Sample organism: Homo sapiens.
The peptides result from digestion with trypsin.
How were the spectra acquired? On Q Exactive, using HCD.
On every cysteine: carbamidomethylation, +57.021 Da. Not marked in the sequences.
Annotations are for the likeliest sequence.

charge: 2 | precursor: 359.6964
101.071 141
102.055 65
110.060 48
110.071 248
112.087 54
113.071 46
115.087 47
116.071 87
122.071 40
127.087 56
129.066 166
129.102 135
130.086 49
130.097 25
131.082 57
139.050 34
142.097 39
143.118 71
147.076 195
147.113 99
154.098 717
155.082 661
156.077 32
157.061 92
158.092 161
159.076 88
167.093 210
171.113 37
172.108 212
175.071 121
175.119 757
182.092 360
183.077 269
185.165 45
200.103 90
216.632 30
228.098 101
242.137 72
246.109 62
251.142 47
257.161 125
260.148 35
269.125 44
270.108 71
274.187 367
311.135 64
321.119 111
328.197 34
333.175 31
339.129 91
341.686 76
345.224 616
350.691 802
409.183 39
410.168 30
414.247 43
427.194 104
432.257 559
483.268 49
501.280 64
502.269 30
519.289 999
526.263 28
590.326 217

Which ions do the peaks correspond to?
175.119	y1 +R
274.187	y2 +V
345.224	y3 +A
432.257	y4 +S
216.632	y4²⁺
519.289	y5 +S
260.148	y5²⁺
590.326	y6 +A
200.103	b2 +QA
158.092	y1-NH3
257.161	y2-NH3
328.197	y3-NH3
414.247	y4-H2O
501.280	y5-H2O
251.142	y5-H2O²⁺
182.092	b2-H2O
183.077	b2-NH3
269.125	b3-H2O
270.108	b3-NH3
427.194	b5-H2O
526.263	b6-H2O
101.071	a1
172.108	a2
350.691	prec-H2O²⁺
131.082	int AS-CO
143.118	int AV-CO
147.076	int SS-CO
157.061	int SS-H2O
159.076	int AS
171.113	int AV
175.071	int SS
228.098	int ASS-H2O
246.109	int ASS
112.087	imm. R-NH3

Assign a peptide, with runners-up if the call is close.
QASSAVR [high]

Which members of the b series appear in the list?
b2.